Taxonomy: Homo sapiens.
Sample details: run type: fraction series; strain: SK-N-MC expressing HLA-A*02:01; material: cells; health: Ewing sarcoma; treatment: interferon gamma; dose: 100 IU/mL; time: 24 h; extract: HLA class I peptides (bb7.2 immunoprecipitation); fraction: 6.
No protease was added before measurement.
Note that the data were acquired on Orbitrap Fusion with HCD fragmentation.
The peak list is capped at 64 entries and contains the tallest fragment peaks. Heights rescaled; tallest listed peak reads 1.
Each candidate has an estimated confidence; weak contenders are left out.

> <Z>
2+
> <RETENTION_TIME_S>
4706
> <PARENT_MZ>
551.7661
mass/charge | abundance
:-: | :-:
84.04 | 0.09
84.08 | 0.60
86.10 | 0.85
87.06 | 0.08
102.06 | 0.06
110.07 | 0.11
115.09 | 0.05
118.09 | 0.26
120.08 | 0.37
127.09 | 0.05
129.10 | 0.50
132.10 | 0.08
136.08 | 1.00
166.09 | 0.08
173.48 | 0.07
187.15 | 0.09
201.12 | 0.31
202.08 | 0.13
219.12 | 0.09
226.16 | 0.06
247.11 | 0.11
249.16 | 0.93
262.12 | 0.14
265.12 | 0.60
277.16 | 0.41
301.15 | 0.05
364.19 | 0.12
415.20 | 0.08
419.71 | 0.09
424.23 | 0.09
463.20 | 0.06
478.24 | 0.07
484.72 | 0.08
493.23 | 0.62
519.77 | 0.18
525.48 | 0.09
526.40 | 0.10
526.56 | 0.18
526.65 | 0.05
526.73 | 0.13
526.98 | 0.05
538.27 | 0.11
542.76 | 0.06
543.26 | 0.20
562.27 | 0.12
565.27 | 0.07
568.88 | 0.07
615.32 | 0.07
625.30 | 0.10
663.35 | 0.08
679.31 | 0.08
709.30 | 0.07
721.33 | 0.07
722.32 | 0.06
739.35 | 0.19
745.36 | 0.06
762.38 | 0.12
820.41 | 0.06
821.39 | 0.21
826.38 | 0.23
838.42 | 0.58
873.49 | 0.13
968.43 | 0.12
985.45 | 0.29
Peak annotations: 86.10 imm. L/I, 87.06 imm. N, 118.09 y1, 120.08 imm. F, 136.08 imm. Y, 201.12 y2-64, 202.08 internal NS, 247.11 y2-18, 249.16 a2, 262.12 internal FN, 265.12 y2, 277.16 b2, 301.15 internal SNV, 364.19 y3, 415.20 internal NSNV, 424.23 b3, 463.20 internal FNSN, 478.24 y4, 519.77 parent-64^2, 538.27 b4, 542.76 parent-18^2, 543.26 parent-17^2, 565.27 y5, 615.32 y6-64, 625.30 b5, 679.31 y6, 721.33 b6-18, 722.32 b6-17, 739.35 b6, 762.38 y7-64, 820.41 b7-18, 821.39 b7-17, 826.38 y7, 838.42 b7, 968.43 b8-17, 985.45 b8
Likeliest peptide: YIFNSNVM[Oxidation]V (0.99)
Modified residues: oxidation on M8
Formula: C50H75N11O15S
Monoisotopic mass: 1101.5165 Da
Matched intensity: 69%
Source protein: Signal peptide peptidase-like 3 (SPPL3, Q8TCT6)
Location: 209-217